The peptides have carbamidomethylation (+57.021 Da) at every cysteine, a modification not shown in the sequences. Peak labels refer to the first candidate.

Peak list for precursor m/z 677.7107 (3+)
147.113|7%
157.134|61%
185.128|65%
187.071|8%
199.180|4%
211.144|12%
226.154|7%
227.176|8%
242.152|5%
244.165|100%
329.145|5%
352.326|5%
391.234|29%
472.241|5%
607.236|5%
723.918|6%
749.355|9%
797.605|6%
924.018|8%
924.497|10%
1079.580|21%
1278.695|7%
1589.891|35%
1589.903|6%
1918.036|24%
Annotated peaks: 147.113: y1; 244.165: y2; 391.234: y3; 1079.580: y9; 1589.891: y14; 1918.036: y18; 185.128: b2; 226.154: y2-18; 157.134: a2; 187.071: int(GE); 211.144: int(PL); 329.145: int(AAGE)
Peptide call: IAAGEPLTAKEELGFIFPK
ID confidence: probable, 90%
Mods: none; Chemical formula: C96H151N21O27; Precursor mass error: +0.7 ppm; Explained intensity: 81%; Organism: Nitrososphaera viennensis; Neutral mass: 2030.110 Da

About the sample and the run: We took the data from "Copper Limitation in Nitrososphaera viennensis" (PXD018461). Source organism: Nitrososphaera viennensis EN76. Recorded for this sample: strain: EN76; material: cells; treatment: copper limitation (TETA chelator); time: 13 days; extract: TRIzol protein extract. Enzymatic digestion was performed using trypsin. MS/MS acquired on Q Exactive Plus. The peak lists were processed by MaxQuant, which moves fragments of known charge to their 1+ m/z.